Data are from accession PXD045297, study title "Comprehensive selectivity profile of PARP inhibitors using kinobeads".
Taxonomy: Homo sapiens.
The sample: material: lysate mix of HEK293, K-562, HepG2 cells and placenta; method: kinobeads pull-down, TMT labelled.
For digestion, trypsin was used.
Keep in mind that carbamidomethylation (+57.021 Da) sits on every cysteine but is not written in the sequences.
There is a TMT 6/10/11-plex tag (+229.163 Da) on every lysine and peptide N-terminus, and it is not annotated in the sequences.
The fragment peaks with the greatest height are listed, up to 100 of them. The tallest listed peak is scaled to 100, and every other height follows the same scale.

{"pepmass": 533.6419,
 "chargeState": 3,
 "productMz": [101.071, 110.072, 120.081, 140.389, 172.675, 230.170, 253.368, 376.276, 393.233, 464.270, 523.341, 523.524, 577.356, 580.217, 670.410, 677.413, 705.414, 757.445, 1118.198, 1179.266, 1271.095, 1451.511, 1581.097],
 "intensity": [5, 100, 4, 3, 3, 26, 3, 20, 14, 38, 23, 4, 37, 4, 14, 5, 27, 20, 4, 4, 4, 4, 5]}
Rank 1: YALQHSFFK - secure
PTMs: only the fixed ones | Formula: C72[13C]8H117N15[15N]2O17 | Calculated monoisotopic mass: 1597.9022 Da | Share of listed intensity explained: 90% | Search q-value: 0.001 | Protein: Dual specificity tyrosine-phosphorylation-regulated kinase 1A (DYRK1A, Q13627) | Protein positions: 472-480 | Protein's organism: Homo sapiens | Termini: one end was not made by the enzyme
What each peak is: 110.07 -> immonium H; 464.27 -> b2; 577.36 -> b3; 705.41 -> b4; 230.17 -> tag ion; 523.34 -> y2; 376.28 -> y1; 757.45 -> y4; 670.41 -> y3; 393.23 -> b1; 101.07 -> immonium Q; 677.41 -> a4; 120.08 -> immonium F